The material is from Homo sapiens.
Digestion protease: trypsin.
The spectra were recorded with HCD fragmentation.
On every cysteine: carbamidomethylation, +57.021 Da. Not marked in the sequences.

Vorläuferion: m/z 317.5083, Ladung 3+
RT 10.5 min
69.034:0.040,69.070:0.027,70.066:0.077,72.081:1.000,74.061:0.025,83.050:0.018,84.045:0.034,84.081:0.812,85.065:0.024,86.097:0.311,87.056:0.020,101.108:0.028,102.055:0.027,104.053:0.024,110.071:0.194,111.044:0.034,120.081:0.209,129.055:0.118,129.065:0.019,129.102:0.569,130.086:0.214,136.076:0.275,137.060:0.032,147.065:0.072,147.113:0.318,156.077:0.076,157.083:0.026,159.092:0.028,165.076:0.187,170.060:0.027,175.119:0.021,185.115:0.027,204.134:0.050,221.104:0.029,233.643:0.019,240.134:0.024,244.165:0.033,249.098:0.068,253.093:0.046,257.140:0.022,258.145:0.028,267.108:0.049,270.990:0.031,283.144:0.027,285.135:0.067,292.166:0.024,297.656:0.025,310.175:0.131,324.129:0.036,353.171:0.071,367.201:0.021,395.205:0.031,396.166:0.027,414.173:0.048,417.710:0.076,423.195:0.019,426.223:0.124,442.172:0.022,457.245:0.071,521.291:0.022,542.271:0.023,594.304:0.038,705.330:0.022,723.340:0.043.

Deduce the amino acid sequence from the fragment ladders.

Precursor at m/z 317.5083 and 3+, hence neutral mass 949.503 Da.

Stepping through the y ions from the C-terminus, beginning from water plus a proton (19.018):
y1 147.113: +128.095 = K
y2 310.175: +163.062 = Y
y3 457.245: +147.070 = F
y4 594.304: +137.059 = H
y5 723.340: +129.036 = E
From the final y ion to the whole peptide (MH+): 227.17 = possibly K + V (order not shown)

The steps fix <gap 227.17>EHFYK, where a mass stands for residues that they leave open.

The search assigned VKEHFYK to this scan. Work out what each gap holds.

Gap 227.17 -> VK (227.163)
The peptide's calculated mass is 949.502 Da.

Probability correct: 99%
What each peak is: {"y1": 147.11, "y1(2+)": 74.06, "y2": 310.18, "y3": 457.25, "y4": 594.30, "y4(2+)": 297.66, "y5": 723.34, "y6(2+)": 426.22, "y1-18": 129.10, "y1-17": 130.09, "y2-18": 292.17, "y5-18": 705.33, "y5-18(2+)": 353.17, "y6-17(2+)": 417.71, "int(KE-18)": 240.13, "int(EH-18)": 249.10, "int(HF-28)": 257.14, "int(KE)": 258.15, "int(EH)": 267.11, "int(HF)": 285.14, "int(KEH)": 395.21, "int(KEHF)": 542.27, "imm. V": 72.08, "imm. E-18": 84.05, "imm. K-17": 84.08, "imm. K": 101.11, "imm. E": 102.06, "imm. H": 110.07, "imm. F": 120.08, "imm. Y": 136.08}